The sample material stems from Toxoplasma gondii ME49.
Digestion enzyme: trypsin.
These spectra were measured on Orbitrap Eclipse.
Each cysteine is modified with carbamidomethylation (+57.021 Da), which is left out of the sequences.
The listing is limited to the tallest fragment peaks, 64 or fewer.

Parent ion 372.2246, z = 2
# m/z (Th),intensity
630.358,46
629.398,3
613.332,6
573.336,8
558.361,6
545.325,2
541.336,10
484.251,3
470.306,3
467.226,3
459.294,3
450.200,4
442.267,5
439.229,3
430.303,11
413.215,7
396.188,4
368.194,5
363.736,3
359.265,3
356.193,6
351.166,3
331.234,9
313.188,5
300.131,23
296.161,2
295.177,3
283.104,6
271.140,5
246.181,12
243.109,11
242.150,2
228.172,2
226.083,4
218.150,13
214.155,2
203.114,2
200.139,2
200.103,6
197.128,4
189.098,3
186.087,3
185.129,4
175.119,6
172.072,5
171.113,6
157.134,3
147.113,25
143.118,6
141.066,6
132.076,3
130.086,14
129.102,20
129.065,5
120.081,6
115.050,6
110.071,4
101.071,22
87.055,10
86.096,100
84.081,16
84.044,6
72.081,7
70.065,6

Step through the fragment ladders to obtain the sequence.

The precursor sits at m/z 372.2246 with charge 2+, so the neutral mass is 742.435 Da.

y ions in order from the C-terminus, measured from water plus a proton (19.018):
y1 147.113: +128.095 = K
y2 246.181: +99.068 = V
y3 359.265: +113.084 = L/I
y4 430.303: +71.038 = A
y5 558.361: +128.058 = Q
y6 629.398: +71.037 = A
The gap from the last y ion to the whole peptide (MH+) is 114.04, which corresponds to a gap consistent with N, or G + G

b series, reading in from the N-terminus, initial value a proton (1.007):
b? 115.050: +114.043 = a gap consistent with N, or G + G
b? 186.087: +71.037 = A

The steps fix {114.043}AQALVK, where a mass stands for residues that they leave open. I and L are not distinguished.

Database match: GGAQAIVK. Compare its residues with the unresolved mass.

GG weighs 114.043, for the gap of 114.043.
Total: 742.434 Da calculated, 742.435 Da from the precursor.

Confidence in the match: confident
Fragment annotation:
72.081 → imm(V)
84.044 → imm(Q-NH3)
84.081 → imm(K-NH3)
86.096 → imm(L/I)
87.055 → a2
101.071 → imm(Q)
115.050 → b2
129.102 → y1-H2O
130.086 → y1-NH3
147.113 → y1
186.087 → b3
228.172 → y2-H2O
246.181 → y2
271.140 → int(AQA)
313.188 → int(QAI)
359.265 → y3
430.303 → y4
541.336 → y5-NH3
558.361 → y5
629.398 → y6